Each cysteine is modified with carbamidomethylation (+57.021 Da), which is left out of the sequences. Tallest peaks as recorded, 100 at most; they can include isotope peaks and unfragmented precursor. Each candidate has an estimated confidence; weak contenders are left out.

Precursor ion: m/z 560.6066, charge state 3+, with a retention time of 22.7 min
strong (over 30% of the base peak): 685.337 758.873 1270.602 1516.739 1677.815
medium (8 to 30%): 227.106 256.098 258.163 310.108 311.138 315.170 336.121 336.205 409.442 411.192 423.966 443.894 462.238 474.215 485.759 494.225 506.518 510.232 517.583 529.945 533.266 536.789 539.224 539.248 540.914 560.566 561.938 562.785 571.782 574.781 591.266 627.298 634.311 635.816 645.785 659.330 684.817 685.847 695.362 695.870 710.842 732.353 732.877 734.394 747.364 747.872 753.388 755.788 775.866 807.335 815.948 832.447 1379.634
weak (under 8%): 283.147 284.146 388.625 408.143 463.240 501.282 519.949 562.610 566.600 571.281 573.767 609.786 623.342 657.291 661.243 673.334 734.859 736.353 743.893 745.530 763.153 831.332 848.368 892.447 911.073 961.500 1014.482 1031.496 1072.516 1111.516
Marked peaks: 462.24 -> y4+ | 533.27 -> y5+ +A | 634.31 -> y6+ +T | 832.45 -> y8+ +VV | 571.28 -> y11++ +GDH | 1270.60 -> y12+ +E | 685.34 -> y13++ +V | 1516.74 -> y14+ +F | 758.87 -> y14++ | 311.14 -> b2+ +YF | 539.25 -> b4+ +VE | 848.37 -> b7+ +GDH | 474.22 -> b8++ +V | 609.79 -> b11++ +VTA | 627.30 -> y12-NH3++ | 283.15 -> a2+
Putative peptide: YFVEGDHVVTAEASR
P(correct): 99%
Modified residues: none
Theoretical neutral mass: 1678.7951 Da
Error: +1.7 ppm
Matched intensity: 36%
Bonds covered: 9 of 14
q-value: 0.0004
Protein match: NADH-ubiquinone oxidoreductase chain 3 (CHLRE_08g378900v5, Q6V502)
Location: 141-155
Species: Chlamydomonas reinhardtii
Observed mass: 1678.798 Da
Order not fixed by the main ion series: G5-H7, E12-R15

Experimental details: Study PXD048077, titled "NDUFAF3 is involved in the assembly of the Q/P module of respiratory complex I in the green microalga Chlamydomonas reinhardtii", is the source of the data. Taxon: Chlamydomonas reinhardtii. Sample conditions: material: purified mitochondria; extract: immunoprecipitation eluate. The enzyme used for digestion was trypsin. The instrument in this experiment was Q Exactive.